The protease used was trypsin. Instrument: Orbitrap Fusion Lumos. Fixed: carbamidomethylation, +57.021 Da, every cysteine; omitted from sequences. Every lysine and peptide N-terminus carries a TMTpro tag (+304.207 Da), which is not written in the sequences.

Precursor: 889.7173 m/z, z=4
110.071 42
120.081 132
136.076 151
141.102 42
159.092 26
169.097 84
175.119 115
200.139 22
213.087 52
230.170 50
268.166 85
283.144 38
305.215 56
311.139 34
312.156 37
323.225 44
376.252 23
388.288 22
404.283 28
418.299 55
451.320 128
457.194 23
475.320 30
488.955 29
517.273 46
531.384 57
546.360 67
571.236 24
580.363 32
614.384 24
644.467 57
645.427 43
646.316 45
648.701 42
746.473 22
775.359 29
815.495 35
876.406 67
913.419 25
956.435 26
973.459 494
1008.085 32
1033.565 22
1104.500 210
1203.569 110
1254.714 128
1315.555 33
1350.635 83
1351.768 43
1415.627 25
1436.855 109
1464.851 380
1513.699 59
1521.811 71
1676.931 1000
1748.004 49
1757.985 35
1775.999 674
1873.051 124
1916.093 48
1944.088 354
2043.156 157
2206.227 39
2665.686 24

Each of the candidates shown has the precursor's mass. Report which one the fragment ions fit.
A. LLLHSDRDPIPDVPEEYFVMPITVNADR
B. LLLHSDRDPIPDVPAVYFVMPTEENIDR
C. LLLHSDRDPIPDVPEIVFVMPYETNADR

Pick B, LLLHSDRDPIPDVPAVYFVMPTEENIDR. Number of matched b and y ions: 11 for A, 24 for B and 11 for C.

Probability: 0.99
Matched peaks:
175.119,y1
517.273,y4
646.316,y5
775.359,y6
876.406,y7
973.459,y8
1104.500,y9
1203.569,y10
1350.635,y11
1513.699,y12
418.299,b1
531.384,b2
644.467,b3
1254.714,b8
1351.768,b9
1464.851,b10
488.955,b10^3
1676.931,b12
1775.999,b13
1873.051,b14
1944.088,b15
648.701,b15^3
2043.156,b16
2206.227,b17
956.435,y8-NH3
1757.985,b13-H2O
1436.855,a10
1748.004,a13
1916.093,a15
141.102,int. PA-CO
169.097,int. PA
213.087,int. DP
268.166,int. VPA
283.144,int. YF-CO
311.139,int. YF
312.156,int. PDV
457.194,int. PTEE
571.236,int. PTEEN
110.071,immonium H
120.081,immonium F
136.076,immonium Y
305.215,intact tag